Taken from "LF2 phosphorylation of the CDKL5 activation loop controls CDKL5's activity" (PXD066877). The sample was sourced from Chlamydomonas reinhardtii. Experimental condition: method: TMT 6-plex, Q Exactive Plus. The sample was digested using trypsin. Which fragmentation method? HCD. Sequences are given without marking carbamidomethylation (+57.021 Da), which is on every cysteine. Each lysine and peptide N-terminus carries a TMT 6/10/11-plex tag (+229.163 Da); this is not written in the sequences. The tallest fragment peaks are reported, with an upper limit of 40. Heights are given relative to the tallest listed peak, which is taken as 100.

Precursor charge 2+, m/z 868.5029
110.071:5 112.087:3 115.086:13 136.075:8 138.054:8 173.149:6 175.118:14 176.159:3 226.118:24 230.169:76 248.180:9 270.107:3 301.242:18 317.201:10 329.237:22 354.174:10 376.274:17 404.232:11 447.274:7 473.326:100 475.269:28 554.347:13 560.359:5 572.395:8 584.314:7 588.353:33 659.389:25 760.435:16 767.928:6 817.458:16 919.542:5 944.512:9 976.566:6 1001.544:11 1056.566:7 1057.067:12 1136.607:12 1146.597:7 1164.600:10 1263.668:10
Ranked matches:
1) SSALATGPSYVPK, very high, 99%
Chemical formula: C73[13C]8H132N16[15N]2O23 | Theoretical neutral mass: 1734.9922 Da | Explained intensity: 69% | Backbone bonds with an ion: 11 of 12 | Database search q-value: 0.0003 | Precursor neutral mass: 1734.991 Da
Matched peaks:
y2	473.33
tag ion	230.17
b4	588.35
b3	475.27
b5	659.39
y1	376.27
b7	817.46
b6	760.44
a10	1136.61
b2	404.23
b9	1001.54
b1	317.20
b10	1164.60
b11	1263.67
y3	572.40
immonium Y	136.08
a3	447.27
b10-H2O	1146.60
y7	976.57
y6	919.54
a4	560.36